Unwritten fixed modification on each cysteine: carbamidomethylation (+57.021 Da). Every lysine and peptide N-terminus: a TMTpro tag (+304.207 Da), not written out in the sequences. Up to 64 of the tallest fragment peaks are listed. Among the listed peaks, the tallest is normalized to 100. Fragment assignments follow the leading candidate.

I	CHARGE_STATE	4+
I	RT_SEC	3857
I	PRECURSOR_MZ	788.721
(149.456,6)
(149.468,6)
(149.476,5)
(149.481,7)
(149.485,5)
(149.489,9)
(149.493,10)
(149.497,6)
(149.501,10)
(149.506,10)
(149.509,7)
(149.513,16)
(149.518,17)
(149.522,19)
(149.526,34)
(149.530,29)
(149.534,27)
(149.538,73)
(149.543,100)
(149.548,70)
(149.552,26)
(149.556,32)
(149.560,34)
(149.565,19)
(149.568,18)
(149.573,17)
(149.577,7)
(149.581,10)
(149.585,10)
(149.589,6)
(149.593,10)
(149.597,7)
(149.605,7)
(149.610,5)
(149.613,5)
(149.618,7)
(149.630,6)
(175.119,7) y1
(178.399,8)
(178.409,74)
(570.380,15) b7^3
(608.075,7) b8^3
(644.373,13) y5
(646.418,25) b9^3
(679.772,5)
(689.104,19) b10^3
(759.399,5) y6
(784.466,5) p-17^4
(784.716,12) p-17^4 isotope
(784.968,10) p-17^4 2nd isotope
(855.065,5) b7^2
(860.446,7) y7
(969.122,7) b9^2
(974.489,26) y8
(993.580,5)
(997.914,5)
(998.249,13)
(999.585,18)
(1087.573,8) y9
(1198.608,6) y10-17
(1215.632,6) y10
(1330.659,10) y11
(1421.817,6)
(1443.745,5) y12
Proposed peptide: LKKANLQIDQINTDLNLER
Confidence in the match: confident, 99%
Molecular formula: C120[13C]21H242N32[15N]6O41 | Monoisotopic mass: 3150.8546 Da | Explained intensity: 19% | From protein: Myosin-9 (MYH9, P35579) | Location: 1752-1770

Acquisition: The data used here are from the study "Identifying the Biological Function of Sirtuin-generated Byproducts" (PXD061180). Biological source: Homo sapiens. Sample conditions: strain: HCT116; material: cell lysate; extract: soluble fraction after 48-58 °C heat gradient; multiplexed treatments: water control, O-acetyl-ADP-ribose, ADP-ribose, nicotinamide, NAD, AMP (1 mM each). The enzyme used for digestion was trypsin. Instrument = Orbitrap Fusion Lumos; fragmentation = HCD.